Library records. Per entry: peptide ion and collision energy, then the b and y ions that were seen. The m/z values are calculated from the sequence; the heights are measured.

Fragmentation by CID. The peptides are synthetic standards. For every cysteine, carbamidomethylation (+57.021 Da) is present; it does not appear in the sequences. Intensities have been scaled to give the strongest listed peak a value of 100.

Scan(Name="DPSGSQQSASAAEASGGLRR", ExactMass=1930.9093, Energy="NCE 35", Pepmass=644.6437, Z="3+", data={816.906: (100.0, "y17²⁺"), 860.422: (57.6, "y18²⁺"), 616.821: (41.7, "y13²⁺"), 788.395: (40.4, "y16²⁺"), 680.850: (38.7, "y14²⁺"), 744.879: (36.7, "y15²⁺"), 573.305: (14.2, "y12²⁺"), 537.786: (12.0, "y11²⁺"), 572.231: (10.3, "b6"), 300.119: (8.3, "b3"), 444.173: (6.9, "b5"), 444.304: (6.9, "y3"), 458.752: (6.5, "y9²⁺"), 700.290: (5.4, "b7"), 494.270: (5.0, "y10²⁺"), 787.322: (4.9, "b8"), 213.087: (4.0, "b2"), 357.140: (3.5, "b4"), 358.712: (3.3, "y7²⁺"), 558.347: (3.1, "y5"), 858.359: (2.8, "b9"), 845.459: (2.4, "y8"), 879.406: (2.3, "b19²⁺"), 945.391: (2.0, "b10"), 423.233: (2.0, "y8²⁺"), 916.496: (1.7, "y9"), 501.326: (1.7, "y4"), 716.416: (1.7, "y7"), 987.533: (1.6, "y10"), 331.220: (1.5, "y2"), 323.193: (1.5, "y6²⁺"), 1016.428: (1.4, "b11"), 908.948: (1.4, "y19²⁺"), 251.166: (0.7, "y4²⁺"), 645.379: (0.7, "y6"), 1087.465: (0.6, "b12"), 1074.565: (0.5, "y11"), 279.677: (0.4, "y5²⁺"), 1145.602: (0.2, "y12")})

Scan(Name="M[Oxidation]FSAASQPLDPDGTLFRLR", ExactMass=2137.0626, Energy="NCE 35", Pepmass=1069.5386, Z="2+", data={862.526: (100.0, "y7"), 1074.605: (36.4, "y9"), 739.308: (30.0, "b7"), 1276.551: (18.1, "b12"), 537.806: (11.7, "y9²⁺"), 996.021: (8.3, "y18²⁺"), 524.217: (7.5, "b5"), 704.457: (7.2, "y5"), 982.483: (7.1, "b18²⁺"), 949.445: (6.8, "b9"), 611.249: (5.1, "b6"), 700.388: (4.3, "y12²⁺"), 922.487: (3.7, "y17²⁺"), 1963.958: (2.6, "b18"), 843.452: (2.5, "y15²⁺"), 836.361: (2.4, "b8"), 925.941: (2.3, "b17²⁺"), 977.553: (2.2, "y8"), 805.504: (1.8, "y6"), 595.320: (1.7, "y10²⁺"), 382.143: (1.7, "b3"), 764.418: (1.7, "y13²⁺"), 591.373: (1.6, "y4"), 1399.769: (1.5, "y12"), 453.180: (1.3, "b4"), 444.304: (1.2, "y3"), 1189.632: (1.1, "y10"), 1434.621: (0.9, "b14"), 1333.573: (0.7, "b13"), 1527.828: (0.6, "y13"), 1302.716: (0.6, "y11"), 1161.525: (0.5, "b11"), 1850.874: (0.3, "b17"), 1694.773: (0.3, "b16"), 1685.897: (0.3, "y15"), 1064.472: (0.2, "b10"), 1614.860: (0.1, "y14")})

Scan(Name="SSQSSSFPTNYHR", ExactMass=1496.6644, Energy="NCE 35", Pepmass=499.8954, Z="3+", data={662.284: (100.0, "b12²⁺"), 662.307: (100.0, "y11²⁺"), 598.278: (79.1, "y10²⁺"), 394.196: (32.1, "y6²⁺"), 554.762: (25.4, "y9²⁺"), 511.246: (16.4, "y8²⁺"), 467.730: (15.8, "y7²⁺"), 175.071: (14.8, "b2"), 175.119: (14.8, "y1"), 589.284: (9.2, "y4"), 390.162: (9.1, "b4"), 787.385: (8.9, "y6"), 475.241: (7.0, "y3"), 711.294: (5.2, "b7"), 477.194: (4.3, "b5"), 705.823: (3.1, "y12²⁺"), 303.130: (2.8, "b3"), 690.332: (2.6, "y5"), 312.178: (2.3, "y2"), 564.226: (1.9, "b6"), 238.124: (1.3, "y3²⁺"), 295.146: (0.9, "y4²⁺"), 934.453: (0.3, "y7"), 1021.485: (0.2, "y8"), 909.395: (0.2, "b9"), 1023.438: (0.2, "b10"), 1108.517: (0.1, "y9"), 808.347: (0.1, "b8")})